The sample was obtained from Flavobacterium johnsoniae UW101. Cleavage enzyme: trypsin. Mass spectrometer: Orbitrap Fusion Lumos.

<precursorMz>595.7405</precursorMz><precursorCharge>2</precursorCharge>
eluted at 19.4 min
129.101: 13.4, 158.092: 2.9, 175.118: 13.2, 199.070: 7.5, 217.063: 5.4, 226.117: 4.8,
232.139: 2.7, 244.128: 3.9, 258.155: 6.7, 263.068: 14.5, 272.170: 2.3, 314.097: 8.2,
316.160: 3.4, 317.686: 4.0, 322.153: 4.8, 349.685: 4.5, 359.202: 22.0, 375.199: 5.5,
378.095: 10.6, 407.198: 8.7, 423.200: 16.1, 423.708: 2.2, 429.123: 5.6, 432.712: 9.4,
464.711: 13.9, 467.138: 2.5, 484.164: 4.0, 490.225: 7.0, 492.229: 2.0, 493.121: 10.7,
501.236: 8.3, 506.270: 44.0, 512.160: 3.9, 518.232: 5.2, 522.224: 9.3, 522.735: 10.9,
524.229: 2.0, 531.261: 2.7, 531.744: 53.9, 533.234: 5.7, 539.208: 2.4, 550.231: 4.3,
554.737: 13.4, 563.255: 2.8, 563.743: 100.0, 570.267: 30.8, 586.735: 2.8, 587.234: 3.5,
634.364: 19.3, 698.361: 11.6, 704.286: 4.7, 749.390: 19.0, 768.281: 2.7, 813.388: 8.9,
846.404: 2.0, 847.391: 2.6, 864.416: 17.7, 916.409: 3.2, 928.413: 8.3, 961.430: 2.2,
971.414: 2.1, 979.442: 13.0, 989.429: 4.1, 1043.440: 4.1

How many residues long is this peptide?
Number of residues: 9.

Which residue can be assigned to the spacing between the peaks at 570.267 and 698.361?
The gap equals 128.094 and corresponds to lysine (K), which has a residue mass of 128.095.

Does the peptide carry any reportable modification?
Yes. Mods: oxidation on M1 and oxidation on M8.

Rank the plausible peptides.
1. M(ox)DDDKFTM(ox)R - 99%

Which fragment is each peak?
  175.118 y1
  322.153 y2
  423.200 y3
  570.267 y4
  698.361 y5
  349.685 y5(2+)
  813.388 y6
  407.198 y6(2+)
  928.413 y7
  464.711 y7(2+)
  1043.440 y8
  522.224 y8(2+)
  263.068 b2
  378.095 b3
  493.121 b4
  768.281 b6
  158.092 y1-17
  258.155 y2-64
  359.202 y3-64
  506.270 y4-64
  634.364 y5-64
  317.686 y5-64(2+)
  749.390 y6-64
  375.199 y6-64(2+)
  864.416 y7-64
  432.712 y7-64(2+)
  979.442 y8-64
  490.225 y8-64(2+)
  199.070 b2-64
  314.097 b3-64
  429.123 b4-64
  704.286 b6-64
  563.743 prec-64(2+)
  586.735 prec-18(2+)
  587.234 prec-17(2+)

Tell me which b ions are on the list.
b2, b3, b4 and b6.